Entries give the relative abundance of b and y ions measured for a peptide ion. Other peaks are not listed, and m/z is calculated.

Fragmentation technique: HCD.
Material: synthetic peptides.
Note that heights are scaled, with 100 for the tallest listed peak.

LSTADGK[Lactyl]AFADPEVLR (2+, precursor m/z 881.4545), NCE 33
175.119;10 "y1+",201.123;5 "b2+",288.203;4 "y2+",302.171;2 "b3+",373.208;1 "b4+",387.271;6 "y3+",488.235;2 "b5+",516.314;1 "y4+"
545.257;2 "b6+",613.367;100 "y5+",728.394;10 "y6+",745.373;2 "b7+",781.396;1 "y14++",799.431;15 "y7+",816.410;1 "b8+",946.499;30 "y8+"
1017.536;46 "y9+",1149.542;1 "b11+",1217.652;7 "y10+",1274.674;18 "y11+",1389.701;14 "y12+",1460.738;5 "y13+",1561.786;1 "y14+",1648.818;1 "y15+"

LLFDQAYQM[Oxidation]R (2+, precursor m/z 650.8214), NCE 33
175.119;39 "y1+",227.175;100 "b2+",322.154;20 "y2+",450.213;30 "y3+",489.271;6 "b4+",613.276;47 "y4+",684.313;56 "y5+",812.372;47 "y6+"
927.399;76 "y7+",1074.467;87 "y8+",1187.551;8 "y9+"

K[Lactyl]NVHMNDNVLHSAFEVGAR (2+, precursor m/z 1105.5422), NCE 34
175.119;100 "y1+",303.178;25 "y3+",315.166;42 "b2+",402.246;23 "y4+",414.235;37 "b3+",551.294;35 "b4+",749.394;20 "y7+",836.426;34 "y8+"
898.928;15 "y16++",973.485;35 "y9+",1025.447;18 "b8+",1086.569;34 "y10+",1124.515;15 "b9+",1299.680;39 "y12+",1414.707;18 "y13+",1528.750;37 "y14+"
1659.791;32 "y15+"

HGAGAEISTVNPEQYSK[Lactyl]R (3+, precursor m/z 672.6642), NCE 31
175.119;57 "y1+",262.117;11 "b6++",266.125;2 "b3+",313.169;3 "y4++",318.659;29 "b7++",375.235;14 "y2+",377.198;5 "y5++",394.183;12 "b5+"
462.267;39 "y3+",490.246;50 "y7++",519.254;1 "b11++",523.226;64 "b6+",625.330;39 "y4+",636.310;40 "b7+",723.342;21 "b8+",753.389;40 "y5+"
821.379;1 "b16++",824.390;33 "b9+",882.432;15 "y6+",911.453;1 "y16++",923.458;18 "b10+",979.484;100 "y7+",1037.501;26 "b11+",1093.527;58 "y8+"
1192.596;4 "y9+",1263.596;2 "b13+",1293.643;2 "y10+"

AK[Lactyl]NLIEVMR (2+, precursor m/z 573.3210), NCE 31
175.119;19 "y1+",250.147;1 "b4++",272.160;60 "b2+",306.159;10 "y2+",380.723;1 "y6++",386.203;31 "b3+",405.228;16 "y3+",499.287;12 "b4+"
534.270;36 "y4+",537.802;4 "y8++",612.372;1 "b5+",647.354;43 "y5+",741.414;1 "b6+",760.439;28 "y6+",874.482;100 "y7+",1074.598;1 "y8+"

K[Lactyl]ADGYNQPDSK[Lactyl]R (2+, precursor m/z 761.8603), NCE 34
175.119;17 "y1+",272.160;18 "b2+",375.235;5 "y2+",387.187;23 "b3+",444.209;6 "b4+",462.267;39 "y3+",577.294;6 "y4+",607.272;4 "b5+"
661.802;1 "y11++",674.347;100 "y5+",721.315;4 "b6+",802.405;19 "y6+",849.374;4 "b7+",916.448;41 "y7+",1079.512;14 "y8+",1136.533;38 "y9+"
1251.560;53 "y10+",1322.597;19 "y11+"

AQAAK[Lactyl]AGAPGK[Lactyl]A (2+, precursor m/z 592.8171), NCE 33
200.103;17 "b2+",271.140;21 "b3+",290.171;22 "y2+",322.174;5 "y7++",342.177;10 "b4+",347.193;8 "y3+",371.198;3 "b8++",444.245;100 "y4+"
515.282;4 "y5+",542.293;19 "b5+",613.330;16 "b6+",643.341;4 "y7+",670.352;9 "b7+",741.389;27 "b8+",895.463;3 "b10+"

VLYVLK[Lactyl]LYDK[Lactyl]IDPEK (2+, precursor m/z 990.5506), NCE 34
147.113;12 "y1+",213.160;61 "b2+",276.155;5 "y2+",373.208;100 "y3+",376.223;75 "b3+",475.292;16 "b4+",488.235;40 "y4+",588.376;8 "b5+"
601.319;10 "y5+",788.492;9 "b6+",801.435;21 "y6+",901.576;3 "b7+",916.462;21 "y7+",1079.526;49 "y8+",1192.610;53 "y9+",1392.726;32 "y10+"
1505.810;25 "y11+",1604.878;12 "y12+"

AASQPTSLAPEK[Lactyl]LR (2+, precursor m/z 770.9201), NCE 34
143.081;16 "b2+",175.119;6 "y1+",230.114;4 "b3+",288.203;1 "y2+",358.172;2 "b4+",488.319;3 "y3+",556.273;1 "b6+",592.338;4 "y10++"
617.362;1 "y4+",714.414;43 "y5+",756.389;1 "b8+",785.452;30 "y6+",898.536;12 "y7+",985.568;20 "y8+",1086.615;12 "y9+",1183.668;100 "y10+"
1311.727;1 "y11+",1398.759;1 "y12+"

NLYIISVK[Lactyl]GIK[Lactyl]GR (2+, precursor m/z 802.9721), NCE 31
175.119;10 "y1+",228.134;49 "b2+",232.140;21 "y2+",391.198;100 "b3+",401.743;1 "y6++",432.257;14 "y3+",451.277;1 "y7++",494.793;1 "y8++"
504.282;24 "b4+",545.341;6 "y4+",551.335;3 "y9++",587.348;1 "b10++",602.362;38 "y5+",607.877;1 "y10++",617.366;5 "b5+",704.398;2 "b6+"
802.478;35 "y6+",901.547;16 "y7+",988.579;69 "y8+",1003.582;1 "b8+",1060.604;1 "b9+",1101.663;64 "y9+",1173.688;1 "b10+",1214.747;30 "y10+"
1373.804;1 "b11+",1377.810;18 "y11+"

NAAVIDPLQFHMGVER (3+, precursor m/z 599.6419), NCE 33
175.119;27 "y1+",186.087;44 "b2+",257.124;44 "b3+",304.162;5 "y2+",356.193;9 "b4+",364.679;4 "y6++",438.213;3 "y7++",460.251;13 "y4+"
502.243;5 "y8++",558.785;6 "y9++",584.304;4 "b6+",591.292;18 "y5+",607.311;100 "y10++",664.824;18 "y11++",721.366;7 "y12++",728.351;30 "y6+"
770.901;2 "y13++",875.419;41 "y7+",1003.478;32 "y8+",1116.562;12 "y9+",1213.615;32 "y10+",1328.642;11 "y11+"

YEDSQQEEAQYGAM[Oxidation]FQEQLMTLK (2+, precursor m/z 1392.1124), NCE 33
147.113;49 "y1+",293.113;100 "b2+",361.245;74 "y3+",408.140;63 "b3+",492.285;55 "y4+",605.369;43 "y5+",623.231;46 "b5+",733.428;50 "y6+"
862.470;53 "y7+",1137.597;35 "y9+"

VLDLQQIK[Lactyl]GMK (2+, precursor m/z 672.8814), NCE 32
147.113;40 "y1+",213.160;71 "b2+",278.153;6 "y2+",328.187;100 "b3+",335.175;50 "y3+",441.271;4 "b4+",452.750;7 "y7++",509.292;6 "y8++"
535.291;64 "y4+",566.805;1 "y9++",569.329;3 "b5+",648.375;33 "y5+",697.388;4 "b6+",776.433;49 "y6+",810.472;1 "b7+",904.492;50 "y7+"
1010.588;1 "b8+",1017.576;41 "y8+",1067.609;1 "b9+",1132.603;99 "y9+",1198.650;2 "b10+",1245.687;7 "y10+"

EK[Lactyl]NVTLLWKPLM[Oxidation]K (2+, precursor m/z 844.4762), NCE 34
147.113;49 "y1+",330.166;24 "b2+",444.209;13 "b3+",622.875;9 "y10++",644.325;100 "b5+",679.897;9 "y11++",757.409;5 "b6+",779.955;4 "y12++"
931.543;73 "y7+",1044.627;74 "y8+",1056.572;3 "b8+",1244.744;27 "y10+",1358.786;15 "y11+"